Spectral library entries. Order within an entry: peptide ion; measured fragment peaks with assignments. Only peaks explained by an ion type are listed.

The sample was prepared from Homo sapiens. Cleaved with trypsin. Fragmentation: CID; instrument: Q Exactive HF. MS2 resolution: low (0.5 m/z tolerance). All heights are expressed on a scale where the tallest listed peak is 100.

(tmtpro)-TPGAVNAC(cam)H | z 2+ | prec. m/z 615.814
316.11[24] <y2>;
378.19[4] <a1>;
387.10[13] <y3>;
388.17[3] <y3 M+1>;
406.24[53] <b1>;
484.15[4] <y4-NH3>;
501.23[20] <y4>;
502.13[3] <y4 M+1>;
560.27[4] <b3>;
600.21[9] <y5>;
601.22[3] <y5 M+1>;
606.80[28] <parent-H2O^2+>;
631.35[30] <b4>;
632.32[3] <b4 M+1>;
653.28[3] <y6-H2O>;
730.38[44] <b5>;
731.44[6] <b5 M+1>;
825.34[50] <y8>;
826.34[10] <y8 M+1>;
844.50[28] <b6>;
845.44[8] <b6 M+1>;
887.48[3] <a7>;
915.50[56] <b7>;
916.51[13] <b7 M+1>;
1047.52[7] <a8>;
1058.46[5] <b8-NH3>;
1075.51[100] <b8>;
1076.52[25] <b8 M+1>
ID confidence: secure

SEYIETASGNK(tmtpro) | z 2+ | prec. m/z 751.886
380.19[6] <b3>;
451.30[19] <y1>;
565.34[16] <y2>;
622.36[42] <y3>;
634.83[6] <y9-H2O^2+>;
708.34[10] <y10^2+>;
709.32[44] <y4>;
710.33[9] <y4 M+1>;
723.30[8] <b6>;
743.02[100] <parent-H2O^2+>;
763.40[13] <y5-NH3>;
776.32[13] <b7-H2O>;
780.43[14] <y5>;
794.29[10] <b7>;
863.33[10] <b8-H2O>;
864.40[20] <y6-NH3>;
865.27[7] <y6-NH3 M+1>;
881.37[23] <b8>;
1010.53[14] <y7>;
1052.42[13] <b10>;
1123.54[30] <y8>
ID confidence: secure

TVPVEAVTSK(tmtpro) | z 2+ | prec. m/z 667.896
397.20[3] <b4>;
451.29[31] <y1>;
452.26[2] <y1 M+1>;
508.29[2] <b5-H2O>;
526.27[1] <b5>;
538.34[24] <y2>;
539.33[2] <y2 M+1>;
558.84[3] <y8-H2O^2+>;
567.92[100] <y8^2+>;
579.30[8] <b6-H2O>;
597.33[7] <b6>;
598.25[1] <b6 M+1>;
639.38[36] <y3>;
640.54[5] <y3 M+1>;
658.91[4] <parent-H2O^2+>;
678.35[14] <b7-H2O>;
696.36[7] <b7>;
738.40[9] <y4>;
739.41[2] <y4 M+1>;
779.37[12] <b8-H2O>;
780.37[2] <b8-H2O M+1>;
797.41[6] <b8>;
809.48[5] <y5>;
866.43[14] <b9-H2O>;
867.37[3] <b9-H2O M+1>;
884.46[5] <b9>;
885.42[1] <b9 M+1>;
938.50[4] <y6>
ID confidence: secure

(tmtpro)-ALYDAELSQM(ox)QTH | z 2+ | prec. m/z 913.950
376.28[26] <b1>;
489.39[26] <b2>;
652.39[24] <b3>;
653.42[12] <b3 M+1>;
747.32[27] <y6>;
767.45[100] <b4>;
838.43[20] <b5>;
860.40[30] <y7>;
967.51[61] <b6>;
1060.45[36] <y9>;
1080.59[51] <b7>;
1167.64[21] <b8>;
1278.70[29] <b9-NH3>;
1295.68[16] <b9>
ID confidence: secure